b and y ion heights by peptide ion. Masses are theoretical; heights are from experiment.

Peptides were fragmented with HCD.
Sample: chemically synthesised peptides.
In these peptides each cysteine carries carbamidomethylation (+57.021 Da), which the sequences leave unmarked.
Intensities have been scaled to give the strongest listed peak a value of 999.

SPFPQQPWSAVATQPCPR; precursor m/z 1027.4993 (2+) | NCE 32
    (1869.906 33) y16
    (1722.838 95) y15
    (1625.785 58) y14
    (1497.727 104) y13
    (1369.668 999) y12
    (1272.615 92) y11
    (1086.536 150) y10
    (999.504 122) y9
    (935.457 30) y16++
    (928.467 112) y8
    (861.923 53) y15++
    (829.398 164) y7
    (758.361 69) y6
    (685.338 93) y12++
    (685.330 93) b6
    (657.314 55) y5
    (557.272 48) b5
    (529.255 158) y4
    (432.202 17) y3
    (429.213 22) b4
    (332.160 63) b3
    (272.172 38) y2
    (185.092 75) b2
    (175.119 21) y1

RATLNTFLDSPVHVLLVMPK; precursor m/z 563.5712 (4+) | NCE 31
    (1132.691 90) y10
    (1035.638 44) y9
    (936.570 238) y8
    (804.436 433) b7
    (799.511 171) y7
    (797.955 188) y14++
    (776.418 95) b14++
    (724.421 929) y13++
    (700.443 163) y6
    (667.879 729) y12++
    (657.368 999) b6
    (610.365 580) y11++
    (587.359 94) y5
    (566.849 314) y10++
    (556.320 676) b5
    (518.323 63) y9++
    (474.274 50) y4
    (468.789 260) y8++
    (442.277 377) b4
    (375.206 342) y3
    (329.193 316) b3
    (329.188 316) b6++
    (278.664 32) b5++
    (244.166 990) y2
    (147.113 111) y1

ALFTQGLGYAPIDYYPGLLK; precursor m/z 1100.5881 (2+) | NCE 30
    (1639.873 175) y15
    (1469.767 421) y13
    (1412.746 107) y12
    (1249.683 356) y11
    (1178.646 587) y10
    (1022.531 52) b10
    (968.509 117) y8
    (951.493 70) b9
    (853.482 115) y7
    (788.430 48) b8
    (690.419 234) y6
    (618.325 90) b6
    (561.303 51) b5
    (527.355 999) y5
    (433.245 85) b4
    (332.197 101) b3
    (260.197 95) y2
    (185.128 116) b2

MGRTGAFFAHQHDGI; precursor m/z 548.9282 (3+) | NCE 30
    (939.451 324) b9
    (868.413 370) b8
    (777.364 464) y7
    (757.341 613) b14++
    (728.831 351) b13++
    (721.345 999) b7
    (706.327 635) y6
    (671.317 361) b12++
    (602.788 384) b11++
    (574.277 493) b6
    (538.758 209) b10++
    (462.720 197) y8++
    (441.209 325) y4
    (353.667 327) y6++
    (189.123 182) y2
    (132.102 229) y1

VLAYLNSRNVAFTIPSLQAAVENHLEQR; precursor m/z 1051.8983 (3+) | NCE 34
    (1746.954 37) b16
    (1591.819 999) y14
    (1562.869 443) b14
    (1494.766 158) y13
    (1449.785 328) b13
    (1435.749 46) y25++
    (1407.734 132) y12
    (1348.737 178) b12
    (1294.650 455) y11
    (1201.669 378) b11
    (1166.591 830) y10
    (1130.632 175) b10
    (1095.554 706) y9
    (1065.589 29) b20++
    (1031.563 139) b9
    (1024.517 496) y8
    (925.449 563) y7
    (917.520 56) b8
    (796.413 864) y14++
    (796.406 864) y6
    (747.887 35) y13++
    (725.396 109) b13++
    (704.371 90) y12++
    (682.363 257) y5
    (674.872 68) b12++
    (647.829 59) y11++
    (601.338 223) b11++
    (583.799 107) y10++
    (565.819 294) b10++
    (560.344 60) b5
    (548.281 88) y9++
    (545.304 269) y4
    (516.285 260) b9++
    (512.762 78) y8++
    (463.228 36) y7++
    (447.260 138) b4
    (432.220 225) y3
    (341.685 44) y5++
    (303.178 457) y2
    (284.197 461) b3
    (213.160 731) b2
    (175.119 225) y1

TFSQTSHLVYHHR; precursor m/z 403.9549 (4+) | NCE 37
    (961.511 94) y7
    (824.453 771) y6
    (711.369 706) y5
    (612.300 674) y4
    (575.299 64) y9++
    (524.775 65) y8++
    (481.259 121) y7++
    (449.237 566) y3
    (412.730 79) y6++
    (312.178 524) y2
    (225.122 90) y3++
    (175.119 999) y1
    (156.593 67) y2++